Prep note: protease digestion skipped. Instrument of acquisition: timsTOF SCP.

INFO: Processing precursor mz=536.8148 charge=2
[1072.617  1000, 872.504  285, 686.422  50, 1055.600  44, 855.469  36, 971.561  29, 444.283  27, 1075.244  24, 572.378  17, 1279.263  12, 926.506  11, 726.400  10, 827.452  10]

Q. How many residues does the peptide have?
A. Number of residues: 9.

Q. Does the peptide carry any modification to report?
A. No, none.

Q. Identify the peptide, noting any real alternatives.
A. TVWNKPTVK, 0.99

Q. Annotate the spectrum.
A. 444.28 -> y4 | 572.38 -> y5 | 686.42 -> y6 | 726.40 -> b6 | 827.45 -> b7 | 855.47 -> y7-NH3 | 872.50 -> y7 | 926.51 -> b8 | 971.56 -> y8 | 1072.62 -> precursor

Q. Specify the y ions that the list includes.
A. y4, y5, y6, y7 and y8.

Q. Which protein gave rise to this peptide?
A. Prosaposin (PSAP, P07602), residues 51 to 59.

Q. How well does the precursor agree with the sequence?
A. The expected m/z is 536.8111, making the error +6.9 ppm.

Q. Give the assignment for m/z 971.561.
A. It is y8 at m/z 971.561: the last 8 residues (VWNKPTVK), charge 1+.